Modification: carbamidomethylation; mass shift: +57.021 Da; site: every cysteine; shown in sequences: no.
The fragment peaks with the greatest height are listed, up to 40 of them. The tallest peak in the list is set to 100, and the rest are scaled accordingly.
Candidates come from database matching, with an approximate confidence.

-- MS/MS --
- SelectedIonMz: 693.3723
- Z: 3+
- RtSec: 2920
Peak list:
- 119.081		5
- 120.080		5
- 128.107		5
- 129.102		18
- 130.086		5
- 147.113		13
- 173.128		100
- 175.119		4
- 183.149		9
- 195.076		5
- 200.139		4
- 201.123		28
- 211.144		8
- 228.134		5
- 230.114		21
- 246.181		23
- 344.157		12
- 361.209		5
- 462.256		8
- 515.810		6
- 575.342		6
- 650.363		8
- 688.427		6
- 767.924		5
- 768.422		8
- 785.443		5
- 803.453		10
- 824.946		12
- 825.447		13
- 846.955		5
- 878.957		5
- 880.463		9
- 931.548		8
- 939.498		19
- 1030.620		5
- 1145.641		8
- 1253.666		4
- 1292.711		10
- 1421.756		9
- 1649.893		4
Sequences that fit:
1) TVTQNLEFDVKDIITDVK: firm, 99%
Monoisotopic mass: 2077.0943 Da; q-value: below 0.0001; Order not fixed by the main ion series: T1-V2, T3-Q4
Labelled peaks: 147.113 is y1, 246.181 is y2, 361.209 is y3, 462.256 is y4, 575.342 is y5, 688.427 is y6, 803.453 is y7, 931.548 is y8, 1030.620 is y9, 515.810 is y9^2+, 1145.641 is y10, 1292.711 is y11, 1421.756 is y12, 767.924 is y13^2+, 824.946 is y14^2+, 939.498 is y16^2+, 201.123 is b2, 129.102 is y1-18, 130.086 is y1-17, 785.443 is y7-18, 880.463 is y15-17^2+, 173.128 is a2, 200.139 is int. NL-28, 228.134 is int. NL, 230.114 is int. TQ, 344.157 is int. TQN, 120.080 is F immonium, 768.422 is y13^2+ isotope, 825.447 is y14^2+ isotope

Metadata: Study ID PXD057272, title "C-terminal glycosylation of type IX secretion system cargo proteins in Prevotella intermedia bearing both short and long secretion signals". The sample is from Prevotella intermedia ATCC 25611 = DSM 20706. The study characterises C-terminal glycosylation and signal cleavage of type IX secretion system cargo proteins in Prevotella intermedia, which carry short or long C-terminal signal domains. Membrane and outer membrane vesicle fractions were partially deglycosylated, separated by SDS-PAGE into gel segments and analysed by LC-MS/MS; culture fluid proteins below 10 kDa were analysed to locate cleavage sites. The sample: strain: ATCC 25611; medium: brain-heart infusion and tryptic soy broth with hemin, vitamin K and cysteine; time: 24 h growth. Digestion enzyme: trypsin. Note that the instrument was Orbitrap Fusion Lumos.